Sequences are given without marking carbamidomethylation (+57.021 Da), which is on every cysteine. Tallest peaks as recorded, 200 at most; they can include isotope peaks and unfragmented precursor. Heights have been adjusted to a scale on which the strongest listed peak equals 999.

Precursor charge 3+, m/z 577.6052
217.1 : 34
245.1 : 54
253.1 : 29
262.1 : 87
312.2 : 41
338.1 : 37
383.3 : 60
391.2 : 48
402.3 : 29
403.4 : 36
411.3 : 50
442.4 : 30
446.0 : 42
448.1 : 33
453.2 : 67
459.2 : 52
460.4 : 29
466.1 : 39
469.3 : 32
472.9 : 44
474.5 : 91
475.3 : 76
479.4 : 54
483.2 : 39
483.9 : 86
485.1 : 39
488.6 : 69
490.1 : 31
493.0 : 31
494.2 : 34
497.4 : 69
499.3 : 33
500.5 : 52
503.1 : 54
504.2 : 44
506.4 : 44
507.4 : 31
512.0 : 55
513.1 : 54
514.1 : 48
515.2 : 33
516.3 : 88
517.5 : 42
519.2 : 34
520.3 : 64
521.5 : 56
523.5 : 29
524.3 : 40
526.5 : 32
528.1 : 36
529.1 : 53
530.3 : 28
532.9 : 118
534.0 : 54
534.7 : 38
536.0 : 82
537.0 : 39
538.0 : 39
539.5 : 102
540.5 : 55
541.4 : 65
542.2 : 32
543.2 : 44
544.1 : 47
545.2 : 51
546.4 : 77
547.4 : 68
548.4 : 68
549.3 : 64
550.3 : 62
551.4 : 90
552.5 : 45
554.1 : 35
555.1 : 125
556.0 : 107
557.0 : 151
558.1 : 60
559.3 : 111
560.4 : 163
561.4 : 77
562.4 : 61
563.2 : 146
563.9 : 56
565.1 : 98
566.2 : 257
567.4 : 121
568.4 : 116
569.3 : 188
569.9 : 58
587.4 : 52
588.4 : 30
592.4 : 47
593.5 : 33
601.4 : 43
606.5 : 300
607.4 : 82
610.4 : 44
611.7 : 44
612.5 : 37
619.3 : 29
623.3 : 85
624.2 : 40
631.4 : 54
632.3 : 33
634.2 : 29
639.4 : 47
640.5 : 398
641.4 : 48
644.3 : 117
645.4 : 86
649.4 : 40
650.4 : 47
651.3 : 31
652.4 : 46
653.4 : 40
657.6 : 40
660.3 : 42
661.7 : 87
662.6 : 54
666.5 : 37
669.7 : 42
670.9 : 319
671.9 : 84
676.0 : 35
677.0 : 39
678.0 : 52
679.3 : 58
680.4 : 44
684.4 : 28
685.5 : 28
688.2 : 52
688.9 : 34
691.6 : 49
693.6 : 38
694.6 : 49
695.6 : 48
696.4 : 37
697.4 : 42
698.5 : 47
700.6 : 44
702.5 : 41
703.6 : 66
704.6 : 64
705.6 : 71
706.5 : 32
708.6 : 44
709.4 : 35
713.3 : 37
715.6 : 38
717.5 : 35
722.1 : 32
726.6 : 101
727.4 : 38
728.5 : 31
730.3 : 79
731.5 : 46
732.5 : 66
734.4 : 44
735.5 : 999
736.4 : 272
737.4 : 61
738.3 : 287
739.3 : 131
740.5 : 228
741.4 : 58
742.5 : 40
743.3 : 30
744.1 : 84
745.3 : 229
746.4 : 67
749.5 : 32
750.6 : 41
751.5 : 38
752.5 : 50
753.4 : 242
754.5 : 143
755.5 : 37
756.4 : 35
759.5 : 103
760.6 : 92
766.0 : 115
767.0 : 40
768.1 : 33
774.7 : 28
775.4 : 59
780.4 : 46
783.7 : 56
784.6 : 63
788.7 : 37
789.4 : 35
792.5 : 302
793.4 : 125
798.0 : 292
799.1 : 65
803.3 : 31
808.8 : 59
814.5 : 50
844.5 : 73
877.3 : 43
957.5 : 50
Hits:
1. FNEEFRAVDSEYPK, 0.99
Modifications: none | Precursor error: -0.6 ppm | Source protein: Matrix metalloproteinase-14 (Mmp14, P53690) | Residues: 438-451 | Observed mass: 1729.794 Da | Order not shown by the fragments: R6-V8, S10-K14
Peak identities:
b2+ 262.1
b3+ 391.2
y9++ 532.9
b9++ 555.1
y10++ 606.5
y5+ 623.3
y5+ isotope 624.2
y11++ 670.9
y12++ 735.5
y6+ 738.3
y6+ isotope 739.3
y13++ 792.5

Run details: Biological source: Mus musculus. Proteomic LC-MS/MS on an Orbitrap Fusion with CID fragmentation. Conditions of this sample: material: pulmonary artery smooth muscle cells; treatment: hypoxia. The proteins had been digested by trypsin. Recorded on Orbitrap Fusion ETD. Fragment m/z values are accurate only to about 0.5.